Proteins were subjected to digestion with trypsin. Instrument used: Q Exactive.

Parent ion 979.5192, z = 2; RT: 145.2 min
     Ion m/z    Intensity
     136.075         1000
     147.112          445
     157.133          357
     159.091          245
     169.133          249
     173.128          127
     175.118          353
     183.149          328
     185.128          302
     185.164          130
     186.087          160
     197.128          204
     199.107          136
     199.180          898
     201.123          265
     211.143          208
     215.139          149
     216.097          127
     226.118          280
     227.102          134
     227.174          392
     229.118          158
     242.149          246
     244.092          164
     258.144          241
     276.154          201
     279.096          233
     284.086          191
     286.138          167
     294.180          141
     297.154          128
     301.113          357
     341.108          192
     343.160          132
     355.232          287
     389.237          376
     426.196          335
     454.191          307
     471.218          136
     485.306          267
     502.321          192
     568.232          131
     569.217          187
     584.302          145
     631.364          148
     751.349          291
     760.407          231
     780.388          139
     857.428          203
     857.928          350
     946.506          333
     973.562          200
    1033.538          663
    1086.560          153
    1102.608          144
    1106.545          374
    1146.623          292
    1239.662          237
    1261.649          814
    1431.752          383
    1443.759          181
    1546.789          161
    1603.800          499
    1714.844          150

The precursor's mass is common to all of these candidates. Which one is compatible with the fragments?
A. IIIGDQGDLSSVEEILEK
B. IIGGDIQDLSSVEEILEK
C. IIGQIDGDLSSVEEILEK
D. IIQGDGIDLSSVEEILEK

Best fit: D

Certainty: 99%
Peak labels:
147.11,y1
173.13,int(LS-CO)
186.09,int(QG)
199.18,a2
201.12,int(LS)
227.17,b2
229.12,int(ID)
242.15,int(IQ)
258.14,y2-H2O
276.15,y2
286.14,int(DGI)
301.11,int(QGD)
343.16,int(GDGI)
355.23,b3
389.24,y3
502.32,y4
584.30,b6
631.36,y5
760.41,y6
857.43,y16-H2O^2+
857.93,y16-H2O^2+ 13C
946.51,y8
1033.54,y9
1146.62,y10
1261.65,y11
1431.75,y13
1546.79,y14
1603.80,y15
1714.84,y16-NH3